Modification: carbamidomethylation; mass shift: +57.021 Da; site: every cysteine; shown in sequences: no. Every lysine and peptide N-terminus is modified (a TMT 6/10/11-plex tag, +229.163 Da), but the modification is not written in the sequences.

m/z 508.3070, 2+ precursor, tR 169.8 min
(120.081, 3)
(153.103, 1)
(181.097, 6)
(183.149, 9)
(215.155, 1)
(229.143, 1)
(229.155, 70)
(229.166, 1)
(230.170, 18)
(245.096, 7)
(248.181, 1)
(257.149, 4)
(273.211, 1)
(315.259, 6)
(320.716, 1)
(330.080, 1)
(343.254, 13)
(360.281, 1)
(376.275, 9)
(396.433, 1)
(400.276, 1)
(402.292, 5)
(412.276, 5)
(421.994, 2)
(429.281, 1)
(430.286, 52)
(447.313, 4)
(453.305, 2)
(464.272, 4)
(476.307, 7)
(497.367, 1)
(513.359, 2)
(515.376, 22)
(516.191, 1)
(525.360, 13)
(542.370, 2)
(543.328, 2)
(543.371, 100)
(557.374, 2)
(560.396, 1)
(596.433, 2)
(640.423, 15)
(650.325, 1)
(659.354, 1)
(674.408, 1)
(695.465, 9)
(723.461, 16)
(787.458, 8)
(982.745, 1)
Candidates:
1. LSLPM(ox)PI (99%)
Modifications: oxidation on M5
Chemical formula: C44[13C]4H83N8[15N]O12S
Calculated mass: 1014.5986 Da
Precursor error: +0.8 ppm
Bond coverage: 5 of 6
Protein match: ER lumen protein-retaining receptor 3 (KDELR3, O43731)
Position in protein: 208-214
Observed mass: 1014.599 Da
Residues the ladder does not order: P6-I7
Peak assignments: y_2 229.155, b_1 343.254, b_2 430.286, b_3 543.371, b_4 640.423, b_5 787.458, b_2-H2O 412.276, b_3-H2O 525.360, b_5-CH4SO 723.461, a_1 315.259, a_2 402.292, a_3 515.376, precursor-CH4SO²⁺ 476.307, internal-PM(ox) 245.096, intact tag 230.170

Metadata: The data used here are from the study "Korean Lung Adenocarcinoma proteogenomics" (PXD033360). Taxon: Homo sapiens. Sample conditions: material: lung tissue; clinical group: never-smoker lung adenocarcinoma without EGFR or ALK alteration; extract: tryptic peptides, high-pH reversed-phase fraction, global proteome; fraction: 16. Proteins were cut into peptides with trypsin. Mass spectrometer: Q Exactive. Fragmentation method: HCD.